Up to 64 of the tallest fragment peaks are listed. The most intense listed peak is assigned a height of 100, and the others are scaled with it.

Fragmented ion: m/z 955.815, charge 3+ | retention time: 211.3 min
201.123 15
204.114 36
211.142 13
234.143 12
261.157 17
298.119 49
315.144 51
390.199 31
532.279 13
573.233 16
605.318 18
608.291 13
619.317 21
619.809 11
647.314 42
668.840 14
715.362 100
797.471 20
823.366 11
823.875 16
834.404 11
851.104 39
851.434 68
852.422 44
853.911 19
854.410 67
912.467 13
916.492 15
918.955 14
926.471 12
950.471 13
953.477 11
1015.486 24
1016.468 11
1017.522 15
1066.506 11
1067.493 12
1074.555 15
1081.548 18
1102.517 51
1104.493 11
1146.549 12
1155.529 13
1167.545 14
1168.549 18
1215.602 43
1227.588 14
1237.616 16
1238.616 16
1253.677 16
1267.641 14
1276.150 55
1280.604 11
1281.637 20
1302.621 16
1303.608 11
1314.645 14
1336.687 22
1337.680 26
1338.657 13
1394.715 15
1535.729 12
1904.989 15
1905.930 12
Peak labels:
y3 261.157
y4 390.199
y7 715.362
y8 852.422
y9 1015.486
y10 1102.517
y11 1215.602
y18 1904.989
y24^2 1276.150
y24^3 851.104
b2 315.144
b22^2 1238.616
y8-H2O 834.404
y24-NH3^2 1267.641
b2-NH3 298.119
b5-NH3 605.318
int(PPLSHN[+0.9840]) 647.314
y24^3 M+1 851.434
Call: WQPPLSHN[+0.9840]GVLTGYVLSYHPLDEGGK, probable, 90%
PTMs: deamidation on N8
Chemical formula: C132H193N33O39
Theoretical neutral mass: 2864.4133 Da
Intensity explained: 48%
Backbone bonds with an ion: 9 of 25
Protein match: Neural cell adhesion molecule L1 (L1CAM, P32004)
Protein positions: 938-963
Organism: Homo sapiens
Precursor neutral mass: 2864.423 Da

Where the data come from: The sample is from Homo sapiens. Sample details: material: high-grade serous ovarian tumour tissue; clinical group: high-grade serous ovarian cancer. Proteolysis was carried out with trypsin. Fragmentation mode: HCD.